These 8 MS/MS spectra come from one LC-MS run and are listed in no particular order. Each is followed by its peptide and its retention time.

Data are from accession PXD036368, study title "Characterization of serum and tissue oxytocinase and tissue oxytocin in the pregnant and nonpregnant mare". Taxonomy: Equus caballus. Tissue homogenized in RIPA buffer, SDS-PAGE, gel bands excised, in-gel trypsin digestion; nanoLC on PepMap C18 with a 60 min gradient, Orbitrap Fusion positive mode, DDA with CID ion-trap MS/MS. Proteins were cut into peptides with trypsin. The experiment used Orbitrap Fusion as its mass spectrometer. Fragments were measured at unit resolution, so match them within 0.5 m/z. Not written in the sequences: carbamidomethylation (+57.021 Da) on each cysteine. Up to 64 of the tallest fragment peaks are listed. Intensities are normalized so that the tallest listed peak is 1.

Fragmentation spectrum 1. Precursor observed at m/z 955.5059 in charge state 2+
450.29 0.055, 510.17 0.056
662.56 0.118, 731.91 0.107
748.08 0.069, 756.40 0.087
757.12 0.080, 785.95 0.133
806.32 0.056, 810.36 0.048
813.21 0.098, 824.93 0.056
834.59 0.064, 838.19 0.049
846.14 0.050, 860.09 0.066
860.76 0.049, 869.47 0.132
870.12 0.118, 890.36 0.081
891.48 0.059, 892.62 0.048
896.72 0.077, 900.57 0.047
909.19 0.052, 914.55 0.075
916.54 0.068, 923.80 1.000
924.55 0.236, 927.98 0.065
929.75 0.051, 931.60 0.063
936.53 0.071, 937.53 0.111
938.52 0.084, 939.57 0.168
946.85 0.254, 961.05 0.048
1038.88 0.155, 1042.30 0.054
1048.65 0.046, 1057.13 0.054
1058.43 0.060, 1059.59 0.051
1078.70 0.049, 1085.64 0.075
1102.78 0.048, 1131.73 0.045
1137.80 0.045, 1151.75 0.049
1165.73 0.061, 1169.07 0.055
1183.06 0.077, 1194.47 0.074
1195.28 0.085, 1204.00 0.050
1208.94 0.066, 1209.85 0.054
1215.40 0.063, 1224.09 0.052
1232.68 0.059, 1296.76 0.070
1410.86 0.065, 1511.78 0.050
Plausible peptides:
1) GDIITNTM[Oxidation]TLGDIVFKR [99%]
Fragment ions: {"946.85": "prec-H2O 2+", "869.47": "y15 2+", "662.56": "y5", "813.21": "y14 2+", "756.40": "y13 2+", "1296.76": "y11", "1410.86": "y12", "834.59": "y7", "1058.43": "b10-H2O", "450.29": "y3", "929.75": "y8-H2O", "1511.78": "y13"}
Recorded at 39.8 min

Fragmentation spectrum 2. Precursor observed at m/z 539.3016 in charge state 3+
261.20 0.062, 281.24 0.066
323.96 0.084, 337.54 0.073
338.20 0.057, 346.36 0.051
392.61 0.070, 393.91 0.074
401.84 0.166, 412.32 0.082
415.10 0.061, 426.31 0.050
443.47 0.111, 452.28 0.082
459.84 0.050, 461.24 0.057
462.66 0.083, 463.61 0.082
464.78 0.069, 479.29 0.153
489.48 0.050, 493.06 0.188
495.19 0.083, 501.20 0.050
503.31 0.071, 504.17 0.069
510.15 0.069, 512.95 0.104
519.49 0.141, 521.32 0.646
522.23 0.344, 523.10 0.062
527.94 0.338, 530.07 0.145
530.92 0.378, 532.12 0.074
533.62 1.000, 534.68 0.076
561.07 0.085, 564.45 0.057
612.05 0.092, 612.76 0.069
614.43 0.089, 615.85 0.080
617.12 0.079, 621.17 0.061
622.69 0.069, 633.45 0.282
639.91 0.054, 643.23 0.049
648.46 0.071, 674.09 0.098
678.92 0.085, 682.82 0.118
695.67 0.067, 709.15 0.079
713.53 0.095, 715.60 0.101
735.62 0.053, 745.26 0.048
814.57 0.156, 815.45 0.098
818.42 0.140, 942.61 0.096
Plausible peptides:
1) DHGHNLQTVQLLIK [99%]
Fragment ions: {"533.62": "prec-H2O 3+", "401.84": "b7 2+", "814.57": "y7", "519.49": "y9-H2O 2+", "682.82": "y12 2+", "815.45": "y7 iso1", "942.61": "y8", "713.53": "y6", "614.43": "y5", "678.92": "b12 2+", "452.28": "b8 2+", "281.24": "b5 2+", "735.62": "b13 2+"}
Recorded at 24.4 min

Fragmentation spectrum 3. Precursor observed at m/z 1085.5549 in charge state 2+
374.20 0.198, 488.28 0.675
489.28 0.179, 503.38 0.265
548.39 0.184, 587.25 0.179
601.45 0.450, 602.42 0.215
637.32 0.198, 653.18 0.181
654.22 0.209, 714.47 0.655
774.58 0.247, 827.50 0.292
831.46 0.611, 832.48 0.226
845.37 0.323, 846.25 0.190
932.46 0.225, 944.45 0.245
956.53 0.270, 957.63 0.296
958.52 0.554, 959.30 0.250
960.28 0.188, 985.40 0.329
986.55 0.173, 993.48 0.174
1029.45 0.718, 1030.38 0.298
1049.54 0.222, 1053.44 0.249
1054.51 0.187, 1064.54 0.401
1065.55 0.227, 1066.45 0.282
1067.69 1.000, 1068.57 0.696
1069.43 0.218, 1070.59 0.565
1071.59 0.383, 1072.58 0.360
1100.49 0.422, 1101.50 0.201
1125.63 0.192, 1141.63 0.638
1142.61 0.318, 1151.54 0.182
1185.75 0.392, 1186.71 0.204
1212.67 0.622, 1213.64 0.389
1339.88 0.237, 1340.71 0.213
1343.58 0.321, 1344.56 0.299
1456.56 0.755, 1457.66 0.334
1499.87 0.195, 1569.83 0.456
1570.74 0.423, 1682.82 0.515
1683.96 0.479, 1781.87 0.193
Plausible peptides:
1) [Gln->pyro-Glu]-QQAFEEELAANEILLNNLK [99%]
Fragment ions: {"1456.56": "b13", "1029.45": "b9", "488.28": "y4", "714.47": "y6", "1141.63": "y10", "1212.67": "y11", "1070.59": "y9", "958.52": "b8", "1682.82": "b15", "1683.96": "b15 iso1", "1569.83": "b14", "601.45": "y5", "1570.74": "b14 iso1", "1100.49": "b10", "1213.64": "y11 iso1", "1071.59": "y9 iso1", "1457.66": "b13 iso1", "845.37": "b7", "1343.58": "b12", "1142.61": "y10 iso1", "1344.56": "b12 iso1", "1030.38": "b9 iso1", "827.50": "y7", "956.53": "y8", "602.42": "y5 iso1", "1101.50": "b10 iso1", "374.20": "y3", "846.25": "b7 iso1", "489.28": "y4 iso1", "587.25": "b5"}
Recorded at 61.5 min

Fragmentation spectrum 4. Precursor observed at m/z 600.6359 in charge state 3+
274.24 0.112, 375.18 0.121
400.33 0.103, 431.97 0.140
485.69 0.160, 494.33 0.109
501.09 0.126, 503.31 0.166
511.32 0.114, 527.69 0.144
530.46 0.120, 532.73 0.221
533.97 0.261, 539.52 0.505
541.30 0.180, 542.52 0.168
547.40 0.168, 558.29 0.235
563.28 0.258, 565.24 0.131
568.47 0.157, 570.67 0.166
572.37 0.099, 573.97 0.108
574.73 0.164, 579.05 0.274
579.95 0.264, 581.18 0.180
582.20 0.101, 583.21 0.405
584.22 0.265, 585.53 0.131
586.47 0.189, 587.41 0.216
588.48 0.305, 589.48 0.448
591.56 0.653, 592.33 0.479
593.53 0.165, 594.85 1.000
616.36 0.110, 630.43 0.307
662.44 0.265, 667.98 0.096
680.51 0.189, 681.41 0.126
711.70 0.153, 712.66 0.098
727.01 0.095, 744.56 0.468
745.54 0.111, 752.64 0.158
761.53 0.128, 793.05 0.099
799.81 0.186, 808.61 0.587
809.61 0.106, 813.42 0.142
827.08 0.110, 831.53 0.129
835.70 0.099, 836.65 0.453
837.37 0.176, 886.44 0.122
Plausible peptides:
1) KPAEDPANDTVDFPKR [99%]
Fragment ions: {"594.85": "prec-H2O 3+", "836.65": "y15 2+", "630.43": "y11 2+", "662.44": "y5", "541.30": "b5", "547.40": "y4", "752.64": "y13 2+", "813.42": "b15 2+", "761.53": "y6", "400.33": "y3"}
Recorded at 13.2 min

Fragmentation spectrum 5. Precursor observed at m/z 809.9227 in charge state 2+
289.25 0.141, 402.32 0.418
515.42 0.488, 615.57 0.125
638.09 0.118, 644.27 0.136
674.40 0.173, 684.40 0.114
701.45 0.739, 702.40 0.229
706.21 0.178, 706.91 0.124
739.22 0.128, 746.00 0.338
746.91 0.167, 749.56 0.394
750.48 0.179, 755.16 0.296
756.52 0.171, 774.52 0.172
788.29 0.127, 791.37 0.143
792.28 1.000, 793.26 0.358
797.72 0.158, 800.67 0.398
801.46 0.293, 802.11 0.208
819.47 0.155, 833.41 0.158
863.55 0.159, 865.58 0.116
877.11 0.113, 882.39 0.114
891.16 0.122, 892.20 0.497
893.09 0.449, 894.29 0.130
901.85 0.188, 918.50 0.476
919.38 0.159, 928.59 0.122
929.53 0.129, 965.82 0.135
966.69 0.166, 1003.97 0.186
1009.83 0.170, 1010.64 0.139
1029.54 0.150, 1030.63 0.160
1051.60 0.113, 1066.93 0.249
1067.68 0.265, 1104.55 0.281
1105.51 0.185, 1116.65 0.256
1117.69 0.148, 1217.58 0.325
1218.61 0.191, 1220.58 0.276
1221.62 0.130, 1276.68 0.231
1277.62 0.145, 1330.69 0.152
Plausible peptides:
1) TGLACSTQVWILNR [99%]
Fragment ions: {"701.45": "y5", "515.42": "y4", "918.50": "b9", "402.32": "y3", "1217.58": "b11", "1104.55": "b10", "1116.65": "y9", "1276.68": "y10", "702.40": "y5 iso1", "1218.61": "b11 iso1", "1105.51": "b10 iso1", "674.40": "y11 2+", "919.38": "b9 iso1", "819.47": "b8", "1330.69": "b12", "1029.54": "y8", "1117.69": "y9 iso1", "1277.62": "y10 iso1", "791.37": "a8", "289.25": "y2", "928.59": "y7", "684.40": "y5-NH3"}
Recorded at 36.6 min

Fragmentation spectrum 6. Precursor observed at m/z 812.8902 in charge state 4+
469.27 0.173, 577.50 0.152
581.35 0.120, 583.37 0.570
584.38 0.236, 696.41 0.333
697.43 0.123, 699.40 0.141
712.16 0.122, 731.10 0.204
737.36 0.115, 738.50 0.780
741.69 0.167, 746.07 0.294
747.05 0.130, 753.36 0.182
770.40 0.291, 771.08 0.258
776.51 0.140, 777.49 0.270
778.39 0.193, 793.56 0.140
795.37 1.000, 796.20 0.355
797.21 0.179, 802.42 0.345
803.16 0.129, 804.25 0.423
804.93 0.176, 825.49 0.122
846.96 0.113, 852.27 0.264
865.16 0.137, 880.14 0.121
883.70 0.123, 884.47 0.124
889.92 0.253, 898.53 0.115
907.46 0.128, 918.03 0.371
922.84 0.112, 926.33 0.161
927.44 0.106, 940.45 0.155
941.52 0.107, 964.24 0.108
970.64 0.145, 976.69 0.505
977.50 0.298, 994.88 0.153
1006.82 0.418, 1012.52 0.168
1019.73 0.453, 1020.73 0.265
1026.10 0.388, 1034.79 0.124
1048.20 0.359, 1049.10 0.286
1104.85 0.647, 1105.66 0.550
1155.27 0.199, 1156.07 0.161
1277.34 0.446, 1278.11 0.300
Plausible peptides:
1) DVDEAYM[Oxidation]NKVELESRLEGLTDEINFFR [99%]
Fragment ions: {"1104.85": "b19 2+", "583.37": "y4", "976.69": "b25 3+", "1019.73": "b17 2+", "1277.34": "b22 2+", "1048.20": "b18 2+", "696.41": "y5", "584.38": "y4 iso1", "1155.27": "b20 2+", "469.27": "y3", "940.45": "y7", "907.46": "y22 3+", "1034.79": "y17 2+", "697.43": "y5 iso1", "825.49": "y6", "898.53": "b15 2+", "941.52": "y7 iso1"}
Recorded at 50.7 min

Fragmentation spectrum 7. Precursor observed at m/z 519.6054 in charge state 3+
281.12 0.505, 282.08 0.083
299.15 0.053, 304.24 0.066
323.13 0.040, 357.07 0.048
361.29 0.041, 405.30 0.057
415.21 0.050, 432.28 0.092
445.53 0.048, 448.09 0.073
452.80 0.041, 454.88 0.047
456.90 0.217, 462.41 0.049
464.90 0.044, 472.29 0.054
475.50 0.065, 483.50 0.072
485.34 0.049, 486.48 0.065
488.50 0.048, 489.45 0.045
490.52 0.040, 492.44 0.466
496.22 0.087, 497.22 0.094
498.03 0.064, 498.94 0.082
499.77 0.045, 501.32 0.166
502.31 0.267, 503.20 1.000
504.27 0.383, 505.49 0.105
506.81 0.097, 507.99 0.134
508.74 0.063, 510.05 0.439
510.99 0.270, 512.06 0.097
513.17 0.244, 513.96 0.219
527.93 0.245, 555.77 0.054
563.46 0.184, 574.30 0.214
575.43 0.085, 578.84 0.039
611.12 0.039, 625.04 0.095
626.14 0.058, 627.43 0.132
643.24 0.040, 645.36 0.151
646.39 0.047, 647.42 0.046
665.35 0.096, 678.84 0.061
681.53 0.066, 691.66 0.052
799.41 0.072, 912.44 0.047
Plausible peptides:
1) ARIEAEEIAAAQER [99%]
Fragment ions: {"503.20": "y4", "492.44": "b9 2+", "504.27": "y4 iso1", "527.93": "b10 2+", "456.90": "b8 2+", "574.30": "y5", "563.46": "b11 2+", "645.36": "y6", "627.43": "b12 2+ or y6-H2O", "665.35": "y12 2+", "432.28": "y3", "496.22": "y13 3+", "575.43": "y5 iso1", "799.41": "b7", "304.24": "y2", "415.21": "y3-NH3", "485.34": "y4-H2O", "912.44": "b8", "646.39": "y6 iso1"}
Recorded at 17.1 min

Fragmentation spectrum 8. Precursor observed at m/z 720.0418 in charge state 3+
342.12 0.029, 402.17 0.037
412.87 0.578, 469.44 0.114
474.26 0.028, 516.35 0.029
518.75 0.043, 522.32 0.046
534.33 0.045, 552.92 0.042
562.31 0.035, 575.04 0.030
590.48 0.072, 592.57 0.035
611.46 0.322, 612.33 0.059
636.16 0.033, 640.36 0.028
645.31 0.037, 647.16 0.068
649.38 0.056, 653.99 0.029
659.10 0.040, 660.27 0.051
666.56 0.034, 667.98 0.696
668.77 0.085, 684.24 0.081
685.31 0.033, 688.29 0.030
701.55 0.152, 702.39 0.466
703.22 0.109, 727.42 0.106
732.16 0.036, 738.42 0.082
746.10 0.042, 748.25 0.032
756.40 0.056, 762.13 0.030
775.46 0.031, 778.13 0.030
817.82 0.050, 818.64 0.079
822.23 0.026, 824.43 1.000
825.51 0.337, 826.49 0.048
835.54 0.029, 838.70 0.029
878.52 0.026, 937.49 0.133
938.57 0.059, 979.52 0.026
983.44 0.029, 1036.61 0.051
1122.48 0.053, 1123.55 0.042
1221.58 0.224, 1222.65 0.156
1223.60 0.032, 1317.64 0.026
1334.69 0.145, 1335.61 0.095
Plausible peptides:
1) SLEGFLDCSLVLPPLDAPSK [99%]
Fragment ions: {"824.43": "y8", "667.98": "b12 2+", "412.87": "y8 2+", "825.51": "y8 iso1", "611.46": "b11 2+", "1221.58": "b11", "1222.65": "b11 iso1", "1334.69": "b12", "937.49": "y9", "469.44": "y9 2+", "727.42": "y7", "1335.61": "b12 iso1", "938.57": "y9 iso1", "1122.48": "b10", "1036.61": "y10", "534.33": "b5", "518.75": "y10 2+", "1123.55": "b10 iso1", "402.17": "y4", "979.52": "y18 2+"}
Recorded at 53.5 min